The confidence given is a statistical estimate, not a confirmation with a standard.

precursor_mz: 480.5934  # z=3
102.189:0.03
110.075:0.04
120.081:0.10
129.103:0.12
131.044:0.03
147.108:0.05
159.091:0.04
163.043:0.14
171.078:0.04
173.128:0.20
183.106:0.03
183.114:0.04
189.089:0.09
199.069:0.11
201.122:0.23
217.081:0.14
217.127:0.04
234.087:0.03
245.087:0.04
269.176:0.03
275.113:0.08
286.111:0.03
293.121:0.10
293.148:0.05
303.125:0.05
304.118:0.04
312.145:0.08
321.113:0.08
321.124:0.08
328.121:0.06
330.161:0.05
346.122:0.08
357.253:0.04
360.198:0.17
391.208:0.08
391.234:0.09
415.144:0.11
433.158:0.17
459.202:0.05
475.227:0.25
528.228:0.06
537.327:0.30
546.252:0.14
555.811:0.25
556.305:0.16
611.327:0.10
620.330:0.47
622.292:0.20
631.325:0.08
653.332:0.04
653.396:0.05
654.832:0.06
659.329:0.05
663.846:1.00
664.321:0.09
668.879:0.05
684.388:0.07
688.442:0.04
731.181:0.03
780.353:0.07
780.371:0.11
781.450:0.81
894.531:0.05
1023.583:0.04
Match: ISESEIPFPHRK
Match confidence: 0.95
Runners-up: ISESELPFPHRK 0.05
The I/L forms fit the peaks equally well.
Modified residues: none | Molecular formula: C65H102N18O19 | Calculated monoisotopic mass: 1438.7569 Da | Error: +1.0 ppm | Bond coverage: 9 of 11 | Order not shown by the fragments: P9-R11
Fragment ions, taking the likeliest candidate:
147.108  y1
537.327  y4
269.176  y4^2
684.388  y5
781.450  y6
391.234  y6^2
894.531  y7
1023.583  y8
555.811  y9^2
620.330  y10^2
663.846  y11^2
201.122  b2
330.161  b3
546.252  b5
659.329  b6
129.103  y1-H2O
611.327  y10-H2O^2
654.832  y11-H2O^2
183.114  b2-H2O
312.145  b3-H2O
528.228  b5-H2O
173.128  a2
631.325  a6
189.089  internal-SE-CO
199.069  internal-SE-H2O
217.081  internal-SE
304.118  internal-SES
328.121  internal-ESE-H2O
346.122  internal-ESE
433.158  internal-SESE
120.081  imm F
556.305  y9^2+i

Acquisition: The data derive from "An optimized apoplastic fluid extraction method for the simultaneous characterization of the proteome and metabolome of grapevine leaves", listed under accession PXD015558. The sample material stems from Vitis vinifera. The study optimises a vacuum-infiltration-centrifugation method to extract apoplastic fluid from grapevine leaves for simultaneous proteome and metabolome profiling. Two cultivars, Trincadeira and Regent, were sampled from clonal plants. Proteins were fractionated by 1D gel and digested in-gel. Apoplastic fluid from vacuum-infiltrated leaves; proteins precipitated with ammonium acetate in methanol, separated by 1D gel into two fractions, in-gel trypsin digestion; nanoLC425 Eksigent coupled to a TripleTOF 6600, search against NCBI Vitis vinifera. The sample: material: leaf apoplastic fluid; extract: apoplastic proteins, methanol/ammonium acetate precipitated, in-gel trypsin digest. The proteins underwent trypsin digestion. The mass spectrometer was TripleTOF 6600.